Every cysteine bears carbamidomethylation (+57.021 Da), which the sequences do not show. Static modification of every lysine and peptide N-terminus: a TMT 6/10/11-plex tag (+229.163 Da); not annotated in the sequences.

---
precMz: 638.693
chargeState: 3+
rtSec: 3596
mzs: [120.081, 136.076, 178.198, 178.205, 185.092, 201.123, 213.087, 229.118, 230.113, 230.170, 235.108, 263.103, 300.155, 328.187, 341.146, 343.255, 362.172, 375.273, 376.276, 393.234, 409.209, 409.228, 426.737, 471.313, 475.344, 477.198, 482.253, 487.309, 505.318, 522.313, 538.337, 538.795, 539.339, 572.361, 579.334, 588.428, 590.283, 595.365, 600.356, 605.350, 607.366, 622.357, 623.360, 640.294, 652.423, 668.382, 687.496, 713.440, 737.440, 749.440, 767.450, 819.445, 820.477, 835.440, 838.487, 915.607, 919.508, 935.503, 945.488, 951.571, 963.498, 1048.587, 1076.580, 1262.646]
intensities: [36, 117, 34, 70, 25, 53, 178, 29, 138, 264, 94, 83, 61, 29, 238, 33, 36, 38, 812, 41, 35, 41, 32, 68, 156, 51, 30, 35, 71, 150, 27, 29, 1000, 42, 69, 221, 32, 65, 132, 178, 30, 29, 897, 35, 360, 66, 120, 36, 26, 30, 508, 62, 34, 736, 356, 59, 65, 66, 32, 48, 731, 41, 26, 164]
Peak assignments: none
Interpretation: no confident match

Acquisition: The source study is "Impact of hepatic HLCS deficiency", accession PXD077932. This one is from Mus musculus. Conditions of this sample: run type: fraction series; material: liver; genotype: Hlcs floxed; time: 24 h fasted; tmt mix: eGFP-injected control and iCre-injected Hlcs liver knockout; fraction: 1. Proteins were digested with trypsin. MS2 spectra: HCD, acquired on Orbitrap Fusion Lumos.